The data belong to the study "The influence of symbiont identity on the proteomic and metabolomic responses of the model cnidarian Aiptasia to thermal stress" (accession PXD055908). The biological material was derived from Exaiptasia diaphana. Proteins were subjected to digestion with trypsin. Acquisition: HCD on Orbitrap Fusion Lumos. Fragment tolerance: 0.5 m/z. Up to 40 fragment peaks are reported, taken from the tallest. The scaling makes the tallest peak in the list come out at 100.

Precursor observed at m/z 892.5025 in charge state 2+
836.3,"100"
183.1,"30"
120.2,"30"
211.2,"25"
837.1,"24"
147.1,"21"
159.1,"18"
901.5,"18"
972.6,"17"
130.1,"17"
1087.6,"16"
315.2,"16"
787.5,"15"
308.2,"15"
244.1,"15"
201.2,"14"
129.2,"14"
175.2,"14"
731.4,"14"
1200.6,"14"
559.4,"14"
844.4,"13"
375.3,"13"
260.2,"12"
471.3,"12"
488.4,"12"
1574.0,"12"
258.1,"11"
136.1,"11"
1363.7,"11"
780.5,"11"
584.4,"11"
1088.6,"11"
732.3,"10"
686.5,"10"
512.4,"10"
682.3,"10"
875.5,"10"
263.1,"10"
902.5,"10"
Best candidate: IPPIYLDAGLGWLVEK, 0.99
Calculated mass: 1782.9920 Da
Mass error: -0.9 ppm
Source protein: Ectonucleotide pyrophosphatase/phosphodiesterase family member 5-like (A0A913XDD3)
Protein's organism: Exaiptasia diaphana
Precursor neutral mass: 1782.990 Da
Order taken from the database: G11-W12, V14-E15
Peak annotations: 147.1 [y1], 375.3 [y3], 488.4 [y4], 731.4 [y6], 844.4 [y7], 901.5 [y8], 972.6 [y9], 1087.6 [y10], 1200.6 [y11], 1363.7 [y12], 682.3 [y12 2+], 1574.0 [y14], 787.5 [y14 2+], 836.3 [y15 2+], 211.2 [b2], 308.2 [b3], 584.4 [b5], 129.2 [y1-H2O], 130.1 [y1-NH3], 258.1 [y2-H2O], 471.3 [y4-NH3], 183.1 [a2], 136.1 [immonium Y], 159.1 [immonium W], 902.5 [y8 isotope], 1088.6 [y10 isotope]